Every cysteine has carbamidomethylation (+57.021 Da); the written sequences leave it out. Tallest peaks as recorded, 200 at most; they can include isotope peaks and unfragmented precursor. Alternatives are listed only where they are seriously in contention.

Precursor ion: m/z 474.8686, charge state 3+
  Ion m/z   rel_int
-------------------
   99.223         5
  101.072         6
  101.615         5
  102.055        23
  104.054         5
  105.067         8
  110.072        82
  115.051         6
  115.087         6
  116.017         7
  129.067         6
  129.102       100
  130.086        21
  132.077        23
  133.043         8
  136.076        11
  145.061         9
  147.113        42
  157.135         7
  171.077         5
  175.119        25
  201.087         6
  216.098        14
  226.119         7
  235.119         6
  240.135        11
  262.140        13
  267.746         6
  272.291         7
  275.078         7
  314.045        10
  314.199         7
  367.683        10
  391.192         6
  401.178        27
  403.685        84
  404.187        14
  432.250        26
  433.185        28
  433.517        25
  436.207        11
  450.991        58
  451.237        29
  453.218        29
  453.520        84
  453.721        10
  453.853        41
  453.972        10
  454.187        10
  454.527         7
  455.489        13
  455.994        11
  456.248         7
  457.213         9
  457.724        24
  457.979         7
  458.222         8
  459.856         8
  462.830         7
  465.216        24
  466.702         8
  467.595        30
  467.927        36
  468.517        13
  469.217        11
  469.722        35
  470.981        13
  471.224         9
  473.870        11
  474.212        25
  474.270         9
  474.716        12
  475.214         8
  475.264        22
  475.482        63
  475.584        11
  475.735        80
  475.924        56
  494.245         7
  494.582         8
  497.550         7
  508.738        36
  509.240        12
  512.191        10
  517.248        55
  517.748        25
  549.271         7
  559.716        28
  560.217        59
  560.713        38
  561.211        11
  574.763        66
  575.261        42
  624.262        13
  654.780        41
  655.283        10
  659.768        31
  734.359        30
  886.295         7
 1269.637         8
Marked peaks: 147.113 y1+ +K, 262.140 y2+ +D, 403.685 y7++, 453.218 y8++ +V, 517.248 y9++ +Q, 574.763 y10++ +D, 654.780 y11++ +C, 275.078 b2+ +NC, 129.102 y1-H2O+, 130.086 y1-NH3+, 508.738 y9-NH3++, 101.072 immonium Q, 102.055 immonium E, 133.043 immonium C(cam), 404.187 y7++ isotope, 453.721 y8++ isotope, 509.240 y9-NH3++ isotope, 517.748 y9++ isotope, 575.261 y10++ isotope, 655.283 y11++ isotope
Putative peptide: NCDQVGRDSEDK (99%)
Modified residues: only the fixed ones
Formula: C53H87N19O25S
Matched intensity: 30%
Cleavages seen: 7 of 11
Source protein: Peregrin (BRPF1, P55201)
Location: 569-580

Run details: Taxon: Homo sapiens. The sample: strain: U2OS; treatment: hydroxyurea; time: 24 h; extract: His10-SUMO-2 conjugate purification (denaturing). Enzyme: trypsin. Fragmentation | HCD.